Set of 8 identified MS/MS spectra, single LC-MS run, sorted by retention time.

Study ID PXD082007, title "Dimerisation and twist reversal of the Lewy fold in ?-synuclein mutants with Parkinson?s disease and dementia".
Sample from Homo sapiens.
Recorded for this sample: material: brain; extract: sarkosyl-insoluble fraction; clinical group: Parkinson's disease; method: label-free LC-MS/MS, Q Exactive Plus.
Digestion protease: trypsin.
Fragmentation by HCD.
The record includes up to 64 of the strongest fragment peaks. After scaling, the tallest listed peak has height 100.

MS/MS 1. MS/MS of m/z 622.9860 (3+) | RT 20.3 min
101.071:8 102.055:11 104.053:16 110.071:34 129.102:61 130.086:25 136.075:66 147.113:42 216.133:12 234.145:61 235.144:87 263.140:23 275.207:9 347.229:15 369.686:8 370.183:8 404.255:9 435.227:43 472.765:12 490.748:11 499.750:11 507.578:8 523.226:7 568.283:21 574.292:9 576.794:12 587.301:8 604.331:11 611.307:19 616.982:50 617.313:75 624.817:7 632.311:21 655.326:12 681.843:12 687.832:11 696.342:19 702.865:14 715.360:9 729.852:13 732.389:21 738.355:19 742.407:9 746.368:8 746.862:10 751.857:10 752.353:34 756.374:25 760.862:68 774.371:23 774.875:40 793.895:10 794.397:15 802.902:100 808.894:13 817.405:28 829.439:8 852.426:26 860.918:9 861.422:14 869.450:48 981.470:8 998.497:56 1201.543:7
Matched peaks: 147.11 is y1 +K, 234.15 is y2 +S, 347.23 is y3 +I, 604.33 is y5 +QE, 732.39 is y6 +Q, 655.33 is b8, 756.37 is b9 +T, 869.45 is b10 +L, 435.23 is b10^2, 998.50 is b11 +E, 499.75 is b11^2, 568.28 is b12^2 +H, 632.31 is b13^2 +Q, 696.34 is b14^2 +Q, 760.86 is b15^2 +E, 817.41 is b16^2 +I, 860.92 is b17^2 +S, 129.10 is y1-H2O, 130.09 is y1-NH3, 216.13 is y2-H2O, 587.30 is y5-NH3, 715.36 is y6-NH3, 861.42 is y17-NH3^2, 738.36 is b9-H2O, 369.69 is b9-H2O^2, 852.43 is b10-NH3, 981.47 is b11-NH3, 490.75 is b11-H2O^2, 687.83 is b14-NH3^2, 751.86 is b15-H2O^2, 752.35 is b15-NH3^2, 808.89 is b16-NH3^2, 101.07 is a1, 616.98 is prec-H2O^3, 617.31 is prec-NH3^3, 523.23 is internal EHQQ, 102.06 is imm E, 110.07 is imm H
Interpretation: QGGRGAGATLEHQQEISK [confident, 99%]
Precursor neutral mass: 1865.936 Da

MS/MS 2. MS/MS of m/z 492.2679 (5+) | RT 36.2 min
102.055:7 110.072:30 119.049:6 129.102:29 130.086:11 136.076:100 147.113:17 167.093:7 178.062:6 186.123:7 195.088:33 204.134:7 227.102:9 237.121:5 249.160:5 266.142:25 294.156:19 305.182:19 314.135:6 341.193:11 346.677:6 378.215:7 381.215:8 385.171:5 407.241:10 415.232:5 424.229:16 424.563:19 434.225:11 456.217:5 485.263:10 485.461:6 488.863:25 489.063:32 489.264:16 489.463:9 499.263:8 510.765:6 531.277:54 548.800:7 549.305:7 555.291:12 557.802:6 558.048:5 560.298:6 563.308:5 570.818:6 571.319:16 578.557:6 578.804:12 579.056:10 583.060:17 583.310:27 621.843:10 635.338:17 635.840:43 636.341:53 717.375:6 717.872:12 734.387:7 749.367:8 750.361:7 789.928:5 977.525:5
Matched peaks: 147.11 is y1 +K, 204.13 is y2 +G, 341.19 is y3 +H, 456.22 is y4 +D, 555.29 is y5 +V, 346.68 is y6^2 +H, 749.37 is y7 +G, 510.77 is y10^2 +GTI, 560.30 is y11^2 +V, 563.31 is b9^2, 129.10 is y1-H2O, 130.09 is y1-NH3, 186.12 is y2-H2O, 789.93 is b14-NH3^2, 488.86 is prec-NH3^5, 294.16 is internal GHV, 407.24 is internal IGHV, 110.07 is imm H, 136.08 is imm Y, 489.06 is prec-NH3^5 iso1, 489.26 is prec-NH3^5 iso2, 489.46 is prec-NH3^5 iso3
Interpretation: KTYVRDKPHVNVGTIGHVDHGK [probable, 90%]
Precursor neutral mass: 2456.303 Da

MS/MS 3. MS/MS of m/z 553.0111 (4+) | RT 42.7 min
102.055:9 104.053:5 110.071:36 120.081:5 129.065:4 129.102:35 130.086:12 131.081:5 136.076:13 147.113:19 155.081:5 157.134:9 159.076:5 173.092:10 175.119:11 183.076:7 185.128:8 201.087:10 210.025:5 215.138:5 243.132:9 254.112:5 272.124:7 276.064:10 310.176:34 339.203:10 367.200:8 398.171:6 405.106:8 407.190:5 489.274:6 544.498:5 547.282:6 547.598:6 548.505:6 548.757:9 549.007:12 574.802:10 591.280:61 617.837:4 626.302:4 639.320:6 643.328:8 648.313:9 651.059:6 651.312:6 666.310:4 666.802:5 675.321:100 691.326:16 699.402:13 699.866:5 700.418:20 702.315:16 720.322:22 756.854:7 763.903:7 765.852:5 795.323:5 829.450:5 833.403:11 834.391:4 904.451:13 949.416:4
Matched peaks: 175.12 is y1 +R, 574.80 is y9^2, 643.33 is y10^2 +H, 648.31 is y15^3, 691.33 is y16^3 +E, 795.32 is b6, 398.17 is b6^2, 949.42 is b15^2, 756.85 is y12-NH3^2, 548.51 is prec-H2O^4, 548.76 is prec-NH3^4, 102.06 is imm E, 110.07 is imm H, 120.08 is imm F, 549.01 is prec-NH3^4 iso1
Interpretation: HEERQDEHGFISREFHR [probable, 90%]
Precursor neutral mass: 2208.015 Da
Looks chimeric with: EAALEPSMEK [z=2] - 147.11 is y1, 201.09 is b2, 272.12 is b3, 591.28 is y5, 720.32 is y6, 833.40 is y7

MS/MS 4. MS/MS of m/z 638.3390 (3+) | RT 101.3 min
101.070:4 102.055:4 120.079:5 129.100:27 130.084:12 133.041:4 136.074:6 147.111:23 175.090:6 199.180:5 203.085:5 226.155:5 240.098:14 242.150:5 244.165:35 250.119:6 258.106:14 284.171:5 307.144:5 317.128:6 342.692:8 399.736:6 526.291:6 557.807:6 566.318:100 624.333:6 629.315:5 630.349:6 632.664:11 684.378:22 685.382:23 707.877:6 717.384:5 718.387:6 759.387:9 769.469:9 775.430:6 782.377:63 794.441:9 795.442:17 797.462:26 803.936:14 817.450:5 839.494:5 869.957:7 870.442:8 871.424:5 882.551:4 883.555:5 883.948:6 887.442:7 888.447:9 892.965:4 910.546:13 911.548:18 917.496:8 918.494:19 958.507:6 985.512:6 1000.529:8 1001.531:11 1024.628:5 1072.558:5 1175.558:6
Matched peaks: 147.11 is y1 +K, 307.14 is y2 +C(+57.02), 566.32 is y10^2, 707.88 is y13^2 +PAD, 782.38 is b8, 775.43 is b15^2, 803.94 is b16^2 +G, 883.95 is b17^2 +C(+57.02), 130.08 is y1-NH3, 1000.53 is y9-H2O, 557.81 is y10-NH3^2, 632.66 is prec-NH3^3
Interpretation: GGDRIPADLRIISANGC(+57.02)K [probable, 90%]
Precursor neutral mass: 1911.995 Da
Looks chimeric with: IARNTQIIIQEESGIPK [z=3] - 244.17 is y2, 630.35 is y6, 684.38 is b6, 759.39 is y7, 797.46 is b7, 887.44 is y8, 910.55 is b8

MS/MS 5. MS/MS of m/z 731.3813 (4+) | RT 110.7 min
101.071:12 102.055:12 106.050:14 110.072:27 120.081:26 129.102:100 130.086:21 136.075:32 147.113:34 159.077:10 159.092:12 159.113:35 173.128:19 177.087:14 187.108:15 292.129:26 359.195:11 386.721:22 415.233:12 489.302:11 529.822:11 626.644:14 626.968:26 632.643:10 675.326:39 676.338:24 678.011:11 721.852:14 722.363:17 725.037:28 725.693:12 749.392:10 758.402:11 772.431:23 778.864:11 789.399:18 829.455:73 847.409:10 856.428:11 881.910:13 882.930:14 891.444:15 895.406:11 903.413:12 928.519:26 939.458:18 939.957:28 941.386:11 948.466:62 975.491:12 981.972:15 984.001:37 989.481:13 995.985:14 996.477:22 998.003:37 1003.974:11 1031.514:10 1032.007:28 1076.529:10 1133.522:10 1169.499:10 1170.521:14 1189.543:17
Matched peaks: 147.11 is y1 +K, 489.30 is y4 +IQT, 772.43 is y6 +PW, 386.72 is y6^2, 829.46 is y7 +G, 415.23 is y7^2, 928.52 is y8 +V, 891.44 is b15^2, 948.47 is b16^2 +N, 632.64 is b16^3, 998.00 is b17^2 +V, 129.10 is y1-H2O, 130.09 is y1-NH3, 359.20 is y3-NH3, 847.41 is b14-NH3^2, 882.93 is b15-NH3^2, 939.46 is b16-H2O^2, 939.96 is b16-NH3^2, 989.48 is b17-NH3^2, 101.07 is a1, 159.08 is internal AS, 102.06 is imm E, 110.07 is imm H, 120.08 is imm F, 159.09 is imm W
Interpretation: QQSNEHLRRQFASQANVVGPWIQTK [probable, 90%]
Precursor neutral mass: 2921.496 Da

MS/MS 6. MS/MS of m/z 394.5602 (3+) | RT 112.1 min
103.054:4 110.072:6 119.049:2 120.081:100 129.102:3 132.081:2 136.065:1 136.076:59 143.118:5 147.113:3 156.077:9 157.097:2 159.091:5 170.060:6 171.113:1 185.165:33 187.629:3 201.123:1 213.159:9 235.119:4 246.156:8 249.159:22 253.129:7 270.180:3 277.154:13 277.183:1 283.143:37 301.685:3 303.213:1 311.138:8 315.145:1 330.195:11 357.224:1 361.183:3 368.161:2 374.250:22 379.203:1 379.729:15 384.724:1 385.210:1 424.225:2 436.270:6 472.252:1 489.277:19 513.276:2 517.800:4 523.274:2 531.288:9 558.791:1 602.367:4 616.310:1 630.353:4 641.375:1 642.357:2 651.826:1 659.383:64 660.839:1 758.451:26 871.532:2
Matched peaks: 147.11 is y1 +K, 303.21 is y2 +R, 374.25 is y3 +A, 187.63 is y3^2, 489.28 is y4 +D, 602.37 is y5 +L, 301.69 is y5^2, 659.38 is y6 +G, 330.20 is y6^2, 758.45 is y7 +V, 379.73 is y7^2, 871.53 is y8 +L, 436.27 is y8^2, 517.80 is y9^2 +Y, 311.14 is b2 +FY, 424.23 is b3 +L, 129.10 is y1-H2O, 357.22 is y3-NH3, 472.25 is y4-NH3, 641.38 is y6-H2O, 642.36 is y6-NH3, 283.14 is a2, 143.12 is internal GL-CO, 157.10 is internal VG, 171.11 is internal GL, 185.17 is internal LV-CO, 213.16 is internal LV, 249.16 is internal YL-CO, 270.18 is internal LVG, 277.15 is internal YL, 385.21 is internal VGLD, 120.08 is imm F, 136.08 is imm Y
Interpretation: FYLVGLDARK [confident, 99%]
Precursor neutral mass: 1180.659 Da

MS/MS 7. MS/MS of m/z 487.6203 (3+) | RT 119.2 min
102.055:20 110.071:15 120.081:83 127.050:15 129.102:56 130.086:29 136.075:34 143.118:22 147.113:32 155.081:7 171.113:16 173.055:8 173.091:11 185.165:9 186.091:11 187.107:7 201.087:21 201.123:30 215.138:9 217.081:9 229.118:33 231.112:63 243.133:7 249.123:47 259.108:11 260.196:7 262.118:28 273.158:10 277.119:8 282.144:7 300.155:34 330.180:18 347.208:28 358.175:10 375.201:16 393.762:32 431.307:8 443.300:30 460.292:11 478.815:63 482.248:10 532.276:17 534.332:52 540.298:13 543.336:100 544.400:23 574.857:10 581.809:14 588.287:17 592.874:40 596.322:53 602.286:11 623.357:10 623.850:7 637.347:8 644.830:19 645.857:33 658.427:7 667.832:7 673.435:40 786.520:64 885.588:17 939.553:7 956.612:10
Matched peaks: 147.11 is y1 +K, 431.31 is y3 +RK, 544.40 is y4 +L, 673.44 is y5 +E, 786.52 is y6 +L, 393.76 is y6^2, 885.59 is y7 +V, 443.30 is y7^2, 956.61 is y8 +A, 478.82 is y8^2, 543.34 is y9^2 +E, 592.87 is y10^2 +V, 277.12 is b2 +EF, 129.10 is y1-H2O, 130.09 is y1-NH3, 534.33 is y9-H2O^2, 259.11 is b2-H2O, 358.18 is b3-H2O, 102.06 is a1, 249.12 is a2, 143.12 is internal AV-CO, 171.11 is internal AV, 173.09 is internal EA-CO, 201.09 is internal EA, 201.12 is internal VE-CO, 215.14 is internal LE-CO, 229.12 is internal VE, 243.13 is internal LE, 282.14 is internal VEA-H2O, 300.16 is internal VEA, 120.08 is imm F
Interpretation: EFVEAVLELRKK [confident, 99%]
Precursor neutral mass: 1459.839 Da

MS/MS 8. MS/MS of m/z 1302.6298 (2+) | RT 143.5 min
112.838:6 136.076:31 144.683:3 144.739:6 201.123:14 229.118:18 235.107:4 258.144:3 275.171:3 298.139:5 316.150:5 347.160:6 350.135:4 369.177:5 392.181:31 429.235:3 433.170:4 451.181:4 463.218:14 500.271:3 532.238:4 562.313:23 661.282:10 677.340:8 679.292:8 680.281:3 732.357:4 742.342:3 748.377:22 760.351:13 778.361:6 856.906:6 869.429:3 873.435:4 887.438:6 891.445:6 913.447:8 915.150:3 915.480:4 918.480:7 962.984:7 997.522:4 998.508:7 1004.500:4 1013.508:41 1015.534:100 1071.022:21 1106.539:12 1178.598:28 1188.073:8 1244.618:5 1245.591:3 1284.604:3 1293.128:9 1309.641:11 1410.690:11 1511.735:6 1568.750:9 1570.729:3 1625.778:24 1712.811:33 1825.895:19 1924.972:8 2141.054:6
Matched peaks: 275.17 is y2 +QK, 562.31 is y4 +RM, 677.34 is y5 +D, 748.38 is y6 +A, 918.48 is y8 +GI, 1015.53 is y9 +P, 1178.60 is y10 +Y, 1570.73 is y14, 229.12 is b2 +DL, 392.18 is b3 +Y, 463.22 is b4 +A, 258.14 is y2-NH3, 997.52 is y9-H2O, 998.51 is y9-NH3, 661.28 is b6-NH3, 760.35 is b7-NH3, 873.44 is b8-NH3, 201.12 is a2, 235.11 is internal YA, 136.08 is imm Y
Interpretation: DLYANTVLSGGSTM(+15.99)YPGIADRMQK [probable, 90%]
Precursor neutral mass: 2603.245 Da